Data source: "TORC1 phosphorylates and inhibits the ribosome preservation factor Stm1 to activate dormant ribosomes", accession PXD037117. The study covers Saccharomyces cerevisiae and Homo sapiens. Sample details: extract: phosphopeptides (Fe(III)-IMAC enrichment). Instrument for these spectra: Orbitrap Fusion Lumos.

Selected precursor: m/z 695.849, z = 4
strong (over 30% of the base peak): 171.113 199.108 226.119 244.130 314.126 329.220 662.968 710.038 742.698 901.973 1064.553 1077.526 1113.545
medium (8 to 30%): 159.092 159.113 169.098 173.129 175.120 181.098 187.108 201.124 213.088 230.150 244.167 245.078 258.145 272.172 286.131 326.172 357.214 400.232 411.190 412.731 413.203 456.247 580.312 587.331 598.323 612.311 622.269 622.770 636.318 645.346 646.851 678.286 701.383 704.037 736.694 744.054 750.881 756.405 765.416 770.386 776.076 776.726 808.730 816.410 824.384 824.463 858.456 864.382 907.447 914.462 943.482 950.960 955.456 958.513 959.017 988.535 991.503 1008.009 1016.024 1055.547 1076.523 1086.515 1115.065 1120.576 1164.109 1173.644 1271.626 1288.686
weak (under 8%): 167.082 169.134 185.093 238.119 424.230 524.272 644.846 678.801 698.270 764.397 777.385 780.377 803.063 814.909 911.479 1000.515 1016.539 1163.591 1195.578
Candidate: VSGLPTPDLSWQLDGKPVRPDS(ph)AHK 99%
Mods: phosphorylation on S22 | Monoisotopic mass: 2779.3694 Da | Explained intensity: 57% | Cleavages seen: 8 of 24 | Observed mass: 2779.367 Da | Stretches of unproven order: V1-S2, P5-T6, P7-L9, W11-D14, G15-K16, P17-K25
Assigned peaks:
| m/z | ion |
|---|---|
| 1086.52 | y9 |
| 1271.63 | y11 |
| 636.32 | y11++ |
| 907.45 | y15++ |
| 950.96 | y16++ |
| 1113.55 | y19++ |
| 742.70 | y19+++ |
| 808.73 | y21+++ |
| 187.11 | b2 |
| 244.13 | b3 |
| 357.21 | b4 |
| 424.23 | y4-H3PO4 |
| 988.54 | y9-H3PO4 |
| 1173.64 | y11-H3PO4 |
| 587.33 | y11-H3PO4++ |
| 1288.69 | y12-H3PO4 |
| 644.85 | y12-H3PO4++ |
| 701.38 | y13-H3PO4++ |
| 765.42 | y14-H3PO4++ |
| 858.46 | y15-H3PO4++ |
| 901.97 | y16-H3PO4++ |
| 958.51 | y17-H3PO4++ |
| 1016.02 | y18-H3PO4++ |
| 1064.55 | y19-H3PO4++ |
| 169.10 | b2-H2O |
| 226.12 | b3-H2O |
| 159.11 | a2 |
| 329.22 | a4 |
| 171.11 | GL internal |
| 173.13 | LS-CO internal |
| 181.10 | PT-H2O internal |
| 185.09 | PD-CO internal |
| 199.11 | PT internal |
| 201.12 | LS internal |
| 213.09 | PD internal |
| 258.15 | SGL internal |
| 326.17 | PDL internal |
| 411.19 | PTPD internal |
| 413.20 | PDLS internal |
| 524.27 | PTPDL internal |
| 159.09 | immonium W |
| 645.35 | y12-H3PO4++ iso1 |
| 959.02 | y17-H3PO4++ iso1 |
| 1016.54 | y18-H3PO4++ iso1 |